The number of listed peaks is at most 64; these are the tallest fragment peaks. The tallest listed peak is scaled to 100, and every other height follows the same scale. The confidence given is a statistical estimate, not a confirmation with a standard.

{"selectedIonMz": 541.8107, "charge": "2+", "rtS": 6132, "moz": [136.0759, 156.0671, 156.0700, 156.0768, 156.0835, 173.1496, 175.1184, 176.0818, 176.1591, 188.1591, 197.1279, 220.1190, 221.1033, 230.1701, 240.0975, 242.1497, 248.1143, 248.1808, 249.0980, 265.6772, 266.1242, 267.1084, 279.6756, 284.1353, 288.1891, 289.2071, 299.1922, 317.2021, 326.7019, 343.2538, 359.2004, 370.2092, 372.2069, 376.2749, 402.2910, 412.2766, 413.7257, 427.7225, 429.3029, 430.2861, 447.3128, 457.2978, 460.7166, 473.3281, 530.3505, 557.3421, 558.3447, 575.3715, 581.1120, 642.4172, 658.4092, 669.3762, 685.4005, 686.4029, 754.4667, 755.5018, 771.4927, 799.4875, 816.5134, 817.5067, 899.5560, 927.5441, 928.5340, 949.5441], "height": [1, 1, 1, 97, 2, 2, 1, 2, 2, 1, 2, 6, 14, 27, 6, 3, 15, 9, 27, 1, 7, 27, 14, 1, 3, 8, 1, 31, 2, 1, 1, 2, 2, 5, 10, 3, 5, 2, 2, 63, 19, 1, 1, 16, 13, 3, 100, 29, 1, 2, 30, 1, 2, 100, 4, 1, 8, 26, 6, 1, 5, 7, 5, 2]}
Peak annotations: 156.08 [y1 +H] | 284.14 [y2 +Q] | 317.20 [b1 +[+229.1629]-S] | 430.29 [b2 +L] | 558.34 [b3 +Q] | 686.40 [b4 +Q] | 799.49 [b5 +L] | 927.54 [b6 +Q] | 266.12 [y2-18] | 267.11 [y2-17] | 412.28 [b2-18] | 669.38 [b4-17] | 289.21 [a1] | 402.29 [a2] | 530.35 [a3] | 658.41 [a4] | 771.49 [a5] | 899.56 [a6] | 242.15 [int LQ] | 370.21 [int LQQ] | 230.17 [tag ion]
Peptide: [+229.1629]-SLQQLQH
Certainty: 0.99
Lower-ranked matches: -
Mods: a TMT 6/10/11-plex tag on the N-terminus | Elemental formula: C44[13C]4H80N13[15N]O14 | Monoisotopic mass: 1081.6083 Da | Precursor error: -1.3 ppm | Intensity explained: 72% | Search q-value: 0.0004 | Species: Homo sapiens | Measured neutral mass: 1081.607 Da

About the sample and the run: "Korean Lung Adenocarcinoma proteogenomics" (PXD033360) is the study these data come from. organism=Homo sapiens. Sample conditions: material: lung tissue; clinical group: never-smoker lung adenocarcinoma without EGFR or ALK alteration; extract: tryptic peptides, high-pH reversed-phase fraction, global proteome; fraction: 16. Digestion enzyme: trypsin. The instrument was Q Exactive, and the fragmentation method was HCD.